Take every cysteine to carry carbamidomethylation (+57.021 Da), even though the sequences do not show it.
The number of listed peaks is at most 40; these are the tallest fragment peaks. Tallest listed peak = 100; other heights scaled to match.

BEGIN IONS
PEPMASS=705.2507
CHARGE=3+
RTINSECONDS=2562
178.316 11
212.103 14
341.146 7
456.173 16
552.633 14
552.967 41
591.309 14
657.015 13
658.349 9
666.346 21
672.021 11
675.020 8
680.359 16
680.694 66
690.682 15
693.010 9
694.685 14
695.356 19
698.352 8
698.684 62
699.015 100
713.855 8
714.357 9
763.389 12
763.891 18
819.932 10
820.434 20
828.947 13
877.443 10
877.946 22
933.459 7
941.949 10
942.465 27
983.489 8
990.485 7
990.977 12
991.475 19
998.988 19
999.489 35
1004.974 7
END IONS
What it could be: {"DCSHDEDAGASCENPESSF": "weak, 60%"}
Ions assigned: no ion series assigned

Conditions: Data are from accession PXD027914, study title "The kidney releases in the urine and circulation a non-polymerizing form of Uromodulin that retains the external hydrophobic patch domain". Organism of origin: Homo sapiens. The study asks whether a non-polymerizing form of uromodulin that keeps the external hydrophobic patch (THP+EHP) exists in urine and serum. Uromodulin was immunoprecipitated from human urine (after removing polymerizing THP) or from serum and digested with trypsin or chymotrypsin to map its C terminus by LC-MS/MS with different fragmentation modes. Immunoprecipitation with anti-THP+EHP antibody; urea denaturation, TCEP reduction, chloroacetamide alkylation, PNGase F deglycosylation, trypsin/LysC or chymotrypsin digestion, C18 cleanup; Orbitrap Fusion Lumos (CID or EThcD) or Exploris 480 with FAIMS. Conditions of this sample: method: Orbitrap Fusion Lumos, chymotrypsin digest, EThcD. Enzyme: chymotrypsin. Fragmented using HCD.